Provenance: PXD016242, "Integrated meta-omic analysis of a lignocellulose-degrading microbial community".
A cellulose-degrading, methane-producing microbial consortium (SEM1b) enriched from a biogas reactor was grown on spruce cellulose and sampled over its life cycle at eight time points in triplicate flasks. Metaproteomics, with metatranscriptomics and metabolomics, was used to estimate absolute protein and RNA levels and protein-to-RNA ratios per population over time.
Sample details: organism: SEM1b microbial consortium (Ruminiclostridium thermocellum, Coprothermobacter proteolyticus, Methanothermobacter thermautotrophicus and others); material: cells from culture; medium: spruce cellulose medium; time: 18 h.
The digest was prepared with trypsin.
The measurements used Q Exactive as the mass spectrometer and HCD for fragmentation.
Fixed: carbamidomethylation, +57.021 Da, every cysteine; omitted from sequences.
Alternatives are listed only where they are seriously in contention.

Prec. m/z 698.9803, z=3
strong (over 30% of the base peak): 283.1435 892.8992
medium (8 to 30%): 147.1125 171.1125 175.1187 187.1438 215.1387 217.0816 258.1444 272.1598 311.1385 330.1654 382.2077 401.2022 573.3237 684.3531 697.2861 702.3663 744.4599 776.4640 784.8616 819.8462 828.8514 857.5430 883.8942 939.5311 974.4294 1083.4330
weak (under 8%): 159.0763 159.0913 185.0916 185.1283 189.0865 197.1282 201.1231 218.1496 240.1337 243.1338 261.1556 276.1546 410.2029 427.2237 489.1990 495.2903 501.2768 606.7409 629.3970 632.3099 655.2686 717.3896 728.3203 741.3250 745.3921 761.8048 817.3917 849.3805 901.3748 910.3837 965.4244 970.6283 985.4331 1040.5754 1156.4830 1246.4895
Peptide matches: {"FYSELAVEGLMDEPSLEK plus a calcium ion in place of two protons (+37.947 Da), site not determined": "good, 90%"}
Organism: Acetivibrio thermocellus
What each peak is: 147.1125 -> y1+ | 276.1546 -> y2+ | 573.3237 -> y5+ | 702.3663 -> y6+ | 817.3917 -> y7+ | 728.3203 -> y13++ | 784.8616 -> y14++ | 849.3805 -> y15++ | 892.8992 -> y16++ | 974.4294 -> y17++ | 311.1385 -> b2+ | 258.1444 -> y2-H2O+ | 684.3531 -> y6-H2O+ | 883.8942 -> y16-H2O++ | 965.4244 -> y17-H2O++ | 283.1435 -> a2+ | 171.1125 -> internal AV | 185.0916 -> internal PS | 185.1283 -> internal LA | 189.0865 -> internal SE-CO | 201.1231 -> internal SL | 215.1387 -> internal EL-CO | 217.0816 -> internal SE | 243.1338 -> internal EL | 330.1654 -> internal SEL | 401.2022 -> internal SELA | 489.1990 -> internal LMDE